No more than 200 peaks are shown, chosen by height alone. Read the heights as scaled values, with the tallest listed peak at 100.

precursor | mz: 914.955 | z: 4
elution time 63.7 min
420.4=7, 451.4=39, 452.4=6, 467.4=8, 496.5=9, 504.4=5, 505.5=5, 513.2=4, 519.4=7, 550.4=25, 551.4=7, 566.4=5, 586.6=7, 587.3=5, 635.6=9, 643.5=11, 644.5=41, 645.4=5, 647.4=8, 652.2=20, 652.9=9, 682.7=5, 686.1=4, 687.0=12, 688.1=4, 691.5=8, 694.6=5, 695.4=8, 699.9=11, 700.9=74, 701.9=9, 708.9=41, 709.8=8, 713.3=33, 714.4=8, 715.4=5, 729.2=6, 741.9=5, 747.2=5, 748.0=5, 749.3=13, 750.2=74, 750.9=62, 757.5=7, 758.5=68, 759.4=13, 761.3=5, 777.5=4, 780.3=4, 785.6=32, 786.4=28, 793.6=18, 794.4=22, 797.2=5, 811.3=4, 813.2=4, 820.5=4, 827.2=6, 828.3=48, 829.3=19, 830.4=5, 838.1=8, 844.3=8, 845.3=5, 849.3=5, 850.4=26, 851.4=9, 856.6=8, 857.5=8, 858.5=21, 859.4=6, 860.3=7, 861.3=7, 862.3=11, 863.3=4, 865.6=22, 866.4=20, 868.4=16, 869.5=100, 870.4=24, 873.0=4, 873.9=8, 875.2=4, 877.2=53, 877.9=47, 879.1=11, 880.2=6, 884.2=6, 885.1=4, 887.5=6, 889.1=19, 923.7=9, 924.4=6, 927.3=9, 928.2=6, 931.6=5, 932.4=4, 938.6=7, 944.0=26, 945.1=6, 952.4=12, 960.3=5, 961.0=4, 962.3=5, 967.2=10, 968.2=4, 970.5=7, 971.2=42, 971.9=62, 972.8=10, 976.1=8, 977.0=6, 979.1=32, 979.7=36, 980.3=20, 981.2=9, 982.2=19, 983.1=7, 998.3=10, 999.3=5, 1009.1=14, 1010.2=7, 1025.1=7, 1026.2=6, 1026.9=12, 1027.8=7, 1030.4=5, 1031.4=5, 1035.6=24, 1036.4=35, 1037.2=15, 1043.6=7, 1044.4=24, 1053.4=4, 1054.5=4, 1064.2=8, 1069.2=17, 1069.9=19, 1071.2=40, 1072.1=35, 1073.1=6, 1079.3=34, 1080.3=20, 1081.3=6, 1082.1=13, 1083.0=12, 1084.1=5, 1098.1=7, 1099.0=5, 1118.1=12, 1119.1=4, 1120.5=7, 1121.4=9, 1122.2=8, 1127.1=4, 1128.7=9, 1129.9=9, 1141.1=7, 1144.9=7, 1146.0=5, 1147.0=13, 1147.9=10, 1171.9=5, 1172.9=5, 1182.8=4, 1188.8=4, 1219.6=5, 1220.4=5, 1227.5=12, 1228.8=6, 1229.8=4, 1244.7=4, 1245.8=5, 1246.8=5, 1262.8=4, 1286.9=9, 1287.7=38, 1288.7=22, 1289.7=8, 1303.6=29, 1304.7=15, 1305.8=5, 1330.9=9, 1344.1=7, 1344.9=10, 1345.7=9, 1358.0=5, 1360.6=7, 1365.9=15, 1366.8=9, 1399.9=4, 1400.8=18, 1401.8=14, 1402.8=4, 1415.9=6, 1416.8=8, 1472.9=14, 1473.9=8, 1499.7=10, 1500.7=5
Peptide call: (+304.21)-DVQNTFYDIVAEFGPM(+31.99)EHTQAVDYVK(+304.21)
Chance of being right: 85%
Other possibilities: another sequence or form (15%)
Formula: C150[13C]14H246N38[15N]2O52S; Calculated mass: 3655.7966 Da; Share of listed intensity explained: 17%; Backbone bonds with an ion: 15 of 25; Source protein: NADPH--cytochrome P450 reductase (Por, P00388); Residues: 639-664
Fragment ions:
451.4 → y1
550.4 → y2
713.3 → y3
828.3 → y4
1227.5 → y8
979.7 → y14++
1079.3 → y16++
420.4 → b1
519.4 → b2
647.4 → b3
1287.7 → b8
1400.8 → b9
1499.7 → b10
952.4 → b14++
1147.0 → b17++
1365.9 → b21++
1472.9 → b23++
452.4 → y1 isotope
551.4 → y2 isotope
714.4 → y3 isotope
829.3 → y4 isotope
1288.7 → b8 isotope
1401.8 → b9 isotope
1500.7 → b10 isotope

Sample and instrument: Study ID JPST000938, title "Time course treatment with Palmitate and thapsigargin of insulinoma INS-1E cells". The sample under study is from Rattus rattus. Recorded for this sample: material: INS-1E insulinoma cells; strain: INS-1E. The proteins underwent trypsin digestion. MS instrument: LTQ Orbitrap Velos | fragmentation: CID. The fragment scans are low resolution (about ±0.5 m/z).